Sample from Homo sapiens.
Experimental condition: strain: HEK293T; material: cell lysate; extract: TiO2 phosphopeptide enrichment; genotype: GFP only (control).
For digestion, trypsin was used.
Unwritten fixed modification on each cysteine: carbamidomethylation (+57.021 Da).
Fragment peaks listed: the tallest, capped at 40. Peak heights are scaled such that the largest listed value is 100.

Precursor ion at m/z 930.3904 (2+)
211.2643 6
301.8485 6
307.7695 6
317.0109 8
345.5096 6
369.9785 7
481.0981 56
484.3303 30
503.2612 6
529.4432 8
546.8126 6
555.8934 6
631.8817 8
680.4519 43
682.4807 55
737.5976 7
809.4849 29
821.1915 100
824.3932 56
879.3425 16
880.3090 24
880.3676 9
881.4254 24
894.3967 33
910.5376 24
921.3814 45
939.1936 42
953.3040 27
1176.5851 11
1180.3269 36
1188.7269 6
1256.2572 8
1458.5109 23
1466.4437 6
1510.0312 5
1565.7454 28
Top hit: S[Phospho]ES[Phospho]DLEETEPVVIPR
How sure: probable, 90%
Also possible: none found
Modified residues: phosphorylation on S1 and phosphorylation on S3
Calculated monoisotopic mass: 1858.7639 Da
Precursor error: +1.3 ppm
Matched intensity: 48%
Backbone bonds with an ion: 5 of 14
Protein: DNA topoisomerase 2-beta (TOP2B, Q02880)
Residues: 1342-1356
Organism: Homo sapiens
Neutral mass: 1858.766 Da
Order taken from the database: S1-E6, P10-V11, V12-R15
Explained peaks: [(481.0981, "b4-H3PO4"), (484.3303, "y4"), (680.4519, "y6"), (809.4849, "y7"), (821.1915, "b6"), (910.5376, "y8"), (921.3814, "parent-H2O++"), (953.3040, "b8-H3PO4"), (1180.3269, "b9")]